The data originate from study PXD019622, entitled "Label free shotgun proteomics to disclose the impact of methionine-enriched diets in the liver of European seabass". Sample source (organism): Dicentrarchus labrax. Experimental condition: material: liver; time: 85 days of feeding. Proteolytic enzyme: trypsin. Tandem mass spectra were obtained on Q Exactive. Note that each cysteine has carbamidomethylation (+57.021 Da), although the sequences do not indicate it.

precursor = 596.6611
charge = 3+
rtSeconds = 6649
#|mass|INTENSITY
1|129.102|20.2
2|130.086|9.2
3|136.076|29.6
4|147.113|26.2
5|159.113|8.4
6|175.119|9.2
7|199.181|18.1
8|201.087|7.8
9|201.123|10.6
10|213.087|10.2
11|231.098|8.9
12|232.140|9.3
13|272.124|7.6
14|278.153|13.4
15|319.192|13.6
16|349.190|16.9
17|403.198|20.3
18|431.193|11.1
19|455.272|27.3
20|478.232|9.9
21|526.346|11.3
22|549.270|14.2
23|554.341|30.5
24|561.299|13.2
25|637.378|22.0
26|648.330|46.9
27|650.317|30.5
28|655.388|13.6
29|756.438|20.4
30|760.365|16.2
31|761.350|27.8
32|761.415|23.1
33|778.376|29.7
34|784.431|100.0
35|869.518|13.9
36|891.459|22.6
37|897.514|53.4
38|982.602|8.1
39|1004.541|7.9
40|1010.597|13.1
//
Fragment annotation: y(1)-18 (129.102), y(1)-17 (130.086), y(1) (147.113), internal AE (201.087), internal VT (201.123), internal TE-18 (213.087), internal TE (231.098), internal AEA (272.124), y(2) (278.153), b(7)-18^2 (319.192), y(3) (349.190), b(5) (455.272), y(4) (478.232), a(6) (526.346), y(5) (549.270), b(6) (554.341), b(7)-18 (637.378), y(6) (650.317), b(7) (655.388), a(8) (756.438), y(7)-18 (760.365), y(7)-17 (761.350), y(7) (778.376), b(8) (784.431), a(9) (869.518), y(8) (891.459), b(9) (897.514), a(10) (982.602), y(9) (1004.541), b(10) (1010.597)
Interpretation: RVAGAVTELIQTAEAMK [very high, 99%]
Mods: none
Formula: C76H134N22O25S
Cleavages seen: 12 of 16
Protein match: Talin 2a (tln2a, A0A8C4IQ23)
Residues: 2296-2312
Residues whose order the peaks leave open: R1-A5